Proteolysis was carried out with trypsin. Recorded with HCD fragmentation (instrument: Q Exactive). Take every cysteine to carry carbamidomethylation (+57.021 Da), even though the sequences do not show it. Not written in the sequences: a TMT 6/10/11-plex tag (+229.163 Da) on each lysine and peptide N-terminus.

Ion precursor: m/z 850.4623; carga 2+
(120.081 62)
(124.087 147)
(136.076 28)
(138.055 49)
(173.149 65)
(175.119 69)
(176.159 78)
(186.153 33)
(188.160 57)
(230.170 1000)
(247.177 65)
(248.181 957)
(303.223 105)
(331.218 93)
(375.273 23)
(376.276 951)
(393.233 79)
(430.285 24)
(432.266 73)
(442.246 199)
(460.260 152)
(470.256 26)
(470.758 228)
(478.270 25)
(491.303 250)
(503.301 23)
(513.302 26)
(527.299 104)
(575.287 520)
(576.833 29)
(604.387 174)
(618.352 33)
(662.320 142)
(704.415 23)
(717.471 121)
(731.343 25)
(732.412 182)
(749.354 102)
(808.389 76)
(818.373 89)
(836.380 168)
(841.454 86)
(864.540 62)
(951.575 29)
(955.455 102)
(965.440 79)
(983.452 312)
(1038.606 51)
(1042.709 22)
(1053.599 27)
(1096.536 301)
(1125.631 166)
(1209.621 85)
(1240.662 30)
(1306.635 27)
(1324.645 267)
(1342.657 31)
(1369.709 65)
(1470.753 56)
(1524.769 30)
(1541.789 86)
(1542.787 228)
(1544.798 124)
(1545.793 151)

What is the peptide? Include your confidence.
TEDSSSFLIDK, almost certain

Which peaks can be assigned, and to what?
ion	m/z
immonium F	120.081
whole tag	230.170
a1	303.223
b1	331.218
y1	376.276
a2	432.266
b2-H2O	442.246
b2	460.260
y2	491.303
b3	575.287
y3	604.387
b4	662.320
y4	717.471
b5-H2O	731.343
b5	749.354
a6	808.389
b6-H2O	818.373
b6	836.380
precursor-H2O++	841.454
y5	864.540
y6	951.575
a7	955.455
b7-H2O	965.440
b7	983.452
y7	1038.606
b8	1096.536
y8	1125.631
b9	1209.621
y9	1240.662
b10-H2O	1306.635
b10	1324.645
y10	1369.709

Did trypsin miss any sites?
None were missed.

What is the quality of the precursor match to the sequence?
theoretical_mz=850.4614; error=+1.1 ppm.

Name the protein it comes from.
Thyroxine-binding globulin (SERPINA7, P05543), residues 219 to 229.